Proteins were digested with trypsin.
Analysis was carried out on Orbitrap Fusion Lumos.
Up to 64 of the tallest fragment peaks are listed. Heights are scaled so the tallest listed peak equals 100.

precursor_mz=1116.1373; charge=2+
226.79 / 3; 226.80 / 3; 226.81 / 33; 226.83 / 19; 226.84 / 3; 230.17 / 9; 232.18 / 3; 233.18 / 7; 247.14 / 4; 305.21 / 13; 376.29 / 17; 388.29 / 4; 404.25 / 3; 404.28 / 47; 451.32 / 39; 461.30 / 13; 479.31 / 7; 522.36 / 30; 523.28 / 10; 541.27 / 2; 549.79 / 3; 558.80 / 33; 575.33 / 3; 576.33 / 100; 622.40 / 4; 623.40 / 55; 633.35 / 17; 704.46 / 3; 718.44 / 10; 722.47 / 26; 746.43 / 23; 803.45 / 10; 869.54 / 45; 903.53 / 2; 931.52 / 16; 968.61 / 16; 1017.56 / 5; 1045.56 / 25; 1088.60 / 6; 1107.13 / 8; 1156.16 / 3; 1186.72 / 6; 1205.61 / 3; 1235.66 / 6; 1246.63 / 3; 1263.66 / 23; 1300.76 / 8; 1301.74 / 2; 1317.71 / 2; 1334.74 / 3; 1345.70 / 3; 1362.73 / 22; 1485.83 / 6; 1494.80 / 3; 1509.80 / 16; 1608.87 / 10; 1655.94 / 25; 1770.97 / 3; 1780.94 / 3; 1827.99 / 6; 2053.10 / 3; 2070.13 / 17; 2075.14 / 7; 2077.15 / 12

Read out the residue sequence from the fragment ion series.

Neutral mass 2230.260 Da (precursor m/z 1116.1373, 2+).

y ions in order from the C-terminus, measured from water plus a proton (19.018):
y1 451.32: +432.30 = K(+304.21)
y2 522.36: +71.04 = A
y3 623.40: +101.04 = T
y4 722.47: +99.07 = V
y5 869.54: +147.07 = F
y6 968.61: +99.07 = V
y8 1186.72: +218.11 = possibly A + F (order not shown)
y9 1300.76: +114.04 = N
y11 1485.83: +185.07 = possibly A + N, or G + Q (order not shown)
y13 1655.94: +170.11 = possibly A + V, or G + L/I (order not shown)
y14 1770.97: +115.03 = perhaps D
y15 1827.99: +57.02 = G
Difference between MH+ and the last y ion: 403.28 = V with the terminal +304.21

b ladder from the N-terminus, baseline proton = 1.007:
b1 404.28: +403.27 = V with the terminal +304.21
b2 461.30: +57.02 = G
b3 576.33: +115.03 = perhaps D
b4 633.35: +57.02 = G
b5 746.43: +113.08 = L/I
b6 803.45: +57.02 = G
b7 931.52: +128.07 = Q
b8 1045.56: +114.04 = N
b10 1263.66: +218.10 = possibly A + F (order not shown)
b11 1362.73: +99.07 = V
b12 1509.80: +147.07 = F
b13 1608.87: +99.07 = V
b15 1780.94: +172.07 = possibly A + T (order not shown)
Last b ion to whole peptide (MH+, less water): 432.32 = K(+304.21)

These singly charged ions give only part of the sequence: (+304.21)-VG[gap 115.03]GLGQN[gap 218.10]VFVTAK(+304.21). L stands for leucine or isoleucine, which have the same mass.

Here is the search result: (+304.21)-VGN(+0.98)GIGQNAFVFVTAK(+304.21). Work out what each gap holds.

115.03 Da is N(+0.98), whose residues add up to 115.027.
218.10 Da is AF, whose residues add up to 218.106.
Its calculated mass is 2230.261 Da, and the precursor gives 2230.260.

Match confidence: 99%
Fragment ions: internal FV 247.14, intact tag 305.21, a1 376.29, b1 404.28, y1 451.32, b2 461.30, y2 522.36, b3 576.33, y3 623.40, b4 633.35, y4-H2O 704.46, a5 718.44, y4 722.47, b5 746.43, b6 803.45, y5 869.54, b7 931.52, y6 968.61, a8 1017.56, b8 1045.56, prec-H2O++ 1107.13, y8 1186.72, a10 1235.66, b10-NH3 1246.63, b10 1263.66, y9 1300.76, a11 1334.74, b11-NH3 1345.70, b11 1362.73, y11 1485.83, b12 1509.80, b13 1608.87, y13 1655.94, y14 1770.97, b15 1780.94, y15 1827.99